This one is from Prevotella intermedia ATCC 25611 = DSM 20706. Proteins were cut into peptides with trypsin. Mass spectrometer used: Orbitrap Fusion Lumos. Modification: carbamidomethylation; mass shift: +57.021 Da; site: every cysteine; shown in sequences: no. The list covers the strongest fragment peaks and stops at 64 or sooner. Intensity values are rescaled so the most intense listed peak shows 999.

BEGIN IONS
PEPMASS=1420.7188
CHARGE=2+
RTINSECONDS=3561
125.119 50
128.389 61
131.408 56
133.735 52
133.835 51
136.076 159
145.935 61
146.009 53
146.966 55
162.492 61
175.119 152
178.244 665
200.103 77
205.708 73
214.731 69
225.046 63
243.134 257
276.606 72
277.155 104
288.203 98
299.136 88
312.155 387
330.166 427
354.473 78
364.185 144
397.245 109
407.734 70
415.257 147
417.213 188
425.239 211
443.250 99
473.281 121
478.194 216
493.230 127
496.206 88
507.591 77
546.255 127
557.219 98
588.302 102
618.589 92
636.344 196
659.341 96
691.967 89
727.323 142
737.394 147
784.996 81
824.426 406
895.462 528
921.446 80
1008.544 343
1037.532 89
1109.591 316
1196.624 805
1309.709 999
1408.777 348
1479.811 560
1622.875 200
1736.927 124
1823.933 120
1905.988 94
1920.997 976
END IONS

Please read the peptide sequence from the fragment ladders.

The precursor at m/z 1420.7188, charge 2+, has a neutral mass of 2839.423 Da.

y ions, from the C-terminus, starting at water plus a proton (19.018):
y1 175.119: +156.101 = R
y2 288.203: +113.084 = L/I
y4 473.281: +185.078 = a gap, perhaps A + N, or G + Q
y5 636.344: +163.063 = Y
y6 737.394: +101.050 = T
y7 824.426: +87.032 = S
y8 895.462: +71.036 = A
y9 1008.544: +113.082 = L/I
y10 1109.591: +101.047 = T
y11 1196.624: +87.033 = S
y12 1309.709: +113.085 = L/I
y13 1408.777: +99.068 = V
y14 1479.811: +71.034 = A
y15 1622.875: +143.064 = E(+14.02)
y16 1736.927: +114.052 = N
y18 1920.997: +184.070 = a gap, perhaps P + S
Gap from the last y ion to MH+: 919.43 = a stretch of undetermined residues

From a start of one proton (1.007), the b ions read from the N-terminal end:
b2 243.134: +242.127 = a gap, perhaps E + L/I, or K + N
b3 330.166: +87.032 = S
b4 443.250: +113.084 = L/I

The complement of y 1920.997 lies 477.19 from b 443.250: a stretch of undetermined residues

From these steps alone: <gap 242.127>SL<gap 477.19><gap 184.070>NE[Methyl]AVLSTLASTY<gap 185.078>LR. L stands for leucine or isoleucine, which have the same mass.

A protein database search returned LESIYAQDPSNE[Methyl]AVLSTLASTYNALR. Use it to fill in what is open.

- LE: calculated 242.127, observed 242.127
- YAQD: calculated 477.186, observed 477.19
- PS: calculated 184.085, observed 184.070
- NA: calculated 185.080, observed 185.078
The peptide's calculated mass is 2839.424 Da.

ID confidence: 90%
Fragment ions:
136.076	immonium Y
175.119	y1
200.103	internal AQ
243.134	b2
277.155	internal IY
288.203	y2
299.136	internal PSN
312.155	b3-H2O
330.166	b3
364.185	internal SIY
415.257	a4
425.239	b4-H2O
443.250	b4
473.281	y4
478.194	internal YAQD
493.230	internal ESIY
588.302	b5-H2O
636.344	y5
659.341	b6-H2O
737.394	y6
824.426	y7
895.462	y8
1008.544	y9
1109.591	y10
1196.624	y11
1309.709	y12
1408.777	y13
1479.811	y14
1622.875	y15
1736.927	y16
1823.933	y17
1920.997	y18